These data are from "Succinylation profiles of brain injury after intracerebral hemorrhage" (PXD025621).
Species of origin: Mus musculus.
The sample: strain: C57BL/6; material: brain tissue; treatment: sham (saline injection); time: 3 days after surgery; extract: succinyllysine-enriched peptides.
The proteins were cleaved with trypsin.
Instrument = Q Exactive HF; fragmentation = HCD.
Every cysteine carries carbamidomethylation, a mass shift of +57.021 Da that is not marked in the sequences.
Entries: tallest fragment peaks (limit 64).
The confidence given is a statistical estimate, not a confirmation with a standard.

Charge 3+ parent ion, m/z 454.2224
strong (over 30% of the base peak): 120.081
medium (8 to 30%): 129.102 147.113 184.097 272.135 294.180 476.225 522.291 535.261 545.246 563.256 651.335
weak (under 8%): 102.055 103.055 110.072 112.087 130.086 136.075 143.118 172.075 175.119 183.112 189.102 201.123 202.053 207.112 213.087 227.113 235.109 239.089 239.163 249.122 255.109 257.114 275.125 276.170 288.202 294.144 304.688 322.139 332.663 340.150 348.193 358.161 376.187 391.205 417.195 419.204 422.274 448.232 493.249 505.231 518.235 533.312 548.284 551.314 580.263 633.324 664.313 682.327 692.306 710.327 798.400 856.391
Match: RDFGSFEK(succ)FK (confidence 99%)
Modifications: succinylation on K8 | Calculated mass: 1359.6459 Da | Precursor mass error: -0.4 ppm | Bonds covered: 8 of 9 | Taxon: Mus musculus | Order not fixed by the main ion series: R1-D2
Annotated peaks:
  120.081 immonium F
  563.256 b5
  294.180 y2
  476.225 b4
  129.102 y1-H2O
  522.291 y3
  545.246 b5-H2O
  651.335 y4
  147.113 y1
  272.135 b2
  535.261 a5
  633.324 y4-H2O
  102.055 immonium E
  130.086 y1-NH3
  419.204 b3
  207.112 internal-SF-CO
  348.193 internal-K(succ)F-CO
  340.150 internal-EK(succ)-H2O
  682.327 a6
  710.327 b6
  798.400 y5
  448.232 a4
  358.161 internal-EK(succ)
  376.187 internal-K(succ)F
  276.170 y2-H2O
  505.231 internal-FEK(succ)
  391.205 a3
  235.109 internal-SF
  255.109 b2-NH3
  112.087 immonium R-NH3
  692.306 b6-H2O